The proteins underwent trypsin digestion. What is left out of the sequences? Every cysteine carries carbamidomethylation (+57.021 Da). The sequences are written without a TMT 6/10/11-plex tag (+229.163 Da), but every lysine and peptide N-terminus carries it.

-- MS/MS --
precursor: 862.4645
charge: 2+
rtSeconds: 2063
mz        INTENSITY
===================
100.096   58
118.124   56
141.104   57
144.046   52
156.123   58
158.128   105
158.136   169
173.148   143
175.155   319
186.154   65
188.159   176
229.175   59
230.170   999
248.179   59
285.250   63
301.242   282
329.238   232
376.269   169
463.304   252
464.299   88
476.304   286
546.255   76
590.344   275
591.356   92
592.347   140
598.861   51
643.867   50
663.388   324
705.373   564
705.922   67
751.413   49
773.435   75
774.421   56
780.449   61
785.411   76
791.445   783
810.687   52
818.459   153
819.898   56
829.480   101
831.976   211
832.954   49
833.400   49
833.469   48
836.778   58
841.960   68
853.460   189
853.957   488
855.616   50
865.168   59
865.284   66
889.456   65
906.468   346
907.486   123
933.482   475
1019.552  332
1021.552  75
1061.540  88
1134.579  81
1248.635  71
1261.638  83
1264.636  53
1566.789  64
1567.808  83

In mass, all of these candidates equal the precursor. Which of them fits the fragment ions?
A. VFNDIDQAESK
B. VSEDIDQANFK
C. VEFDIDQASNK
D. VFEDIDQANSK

Select A (VFNDIDQAESK).

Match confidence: 99%
Interpreted peaks: intact tag = 230.170, a1 = 301.242, b1 = 329.238, y1 = 376.269, y2 = 463.304, b2 = 476.304, b3 = 590.344, y3 = 592.347, y4 = 663.388, b4 = 705.373, y5-H2O = 773.435, y5-NH3 = 774.421, y5 = 791.445, b5 = 818.459, p-H2O 2+ = 853.460, p-NH3 2+ = 853.957, y6 = 906.468, b6 = 933.482, y7 = 1019.552, b7 = 1061.540, y8 = 1134.579, y9 = 1248.635